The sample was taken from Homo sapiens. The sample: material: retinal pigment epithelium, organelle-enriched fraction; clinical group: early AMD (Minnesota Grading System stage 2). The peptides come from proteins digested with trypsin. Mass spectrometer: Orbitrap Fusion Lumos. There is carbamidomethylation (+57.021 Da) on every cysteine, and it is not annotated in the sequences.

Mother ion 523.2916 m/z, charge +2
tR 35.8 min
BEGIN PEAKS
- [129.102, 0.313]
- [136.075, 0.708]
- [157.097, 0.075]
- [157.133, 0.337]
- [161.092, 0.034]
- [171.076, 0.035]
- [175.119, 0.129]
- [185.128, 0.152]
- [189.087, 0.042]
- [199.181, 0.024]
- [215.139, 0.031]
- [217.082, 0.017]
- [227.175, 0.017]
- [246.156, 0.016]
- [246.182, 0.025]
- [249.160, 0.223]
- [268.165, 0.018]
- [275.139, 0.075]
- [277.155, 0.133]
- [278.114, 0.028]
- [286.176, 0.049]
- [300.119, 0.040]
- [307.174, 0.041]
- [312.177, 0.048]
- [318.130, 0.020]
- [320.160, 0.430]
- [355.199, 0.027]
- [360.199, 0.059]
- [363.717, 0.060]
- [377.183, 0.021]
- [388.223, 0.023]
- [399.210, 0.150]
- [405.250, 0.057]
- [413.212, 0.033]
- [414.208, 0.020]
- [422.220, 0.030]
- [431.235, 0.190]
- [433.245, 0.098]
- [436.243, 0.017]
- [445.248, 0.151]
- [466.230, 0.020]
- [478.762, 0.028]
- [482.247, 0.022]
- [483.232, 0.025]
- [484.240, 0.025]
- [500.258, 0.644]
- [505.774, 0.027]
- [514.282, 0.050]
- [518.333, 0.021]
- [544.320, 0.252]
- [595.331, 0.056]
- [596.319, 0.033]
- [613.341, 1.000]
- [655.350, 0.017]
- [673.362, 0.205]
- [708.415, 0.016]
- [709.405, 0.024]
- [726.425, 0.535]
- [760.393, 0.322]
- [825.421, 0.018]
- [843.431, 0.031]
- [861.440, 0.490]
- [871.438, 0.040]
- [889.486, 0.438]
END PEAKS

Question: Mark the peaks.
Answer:
613.341,y5
136.075,imm. Y
500.258,y4
726.425,y6
889.486,y7
320.160,b3
129.102,a2
249.160,int(YL-CO)
445.248,y7²⁺
399.210,y3
277.155,int(YL)
175.119,y1
433.245,b4
157.097,b2
363.717,y6²⁺
405.250,a4
595.331,y5-H2O
514.282,precursor-H2O²⁺
312.177,y2
189.087,int(TS)
307.174,y5²⁺
171.076,int(TS-H2O)
161.092,int(TS-CO)
596.319,y5-NH3
215.139,int(LT)
355.199,y6-NH3²⁺
483.232,y4-NH3
199.181,int(LL-CO)
709.405,y6-NH3
482.247,y4-H2O
227.175,int(LL)
708.415,y6-H2O

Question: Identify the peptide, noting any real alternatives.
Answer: {"GVYLLTSHR": "very high, 99%"}
Likely interfering peptide: ALTSELANAR (2+, m/z 523.28): b2 185.128, y2 246.156, b3 286.176, y3 360.199, y4 431.235, y5 544.320, y6 673.362, y7 760.393, y8 861.440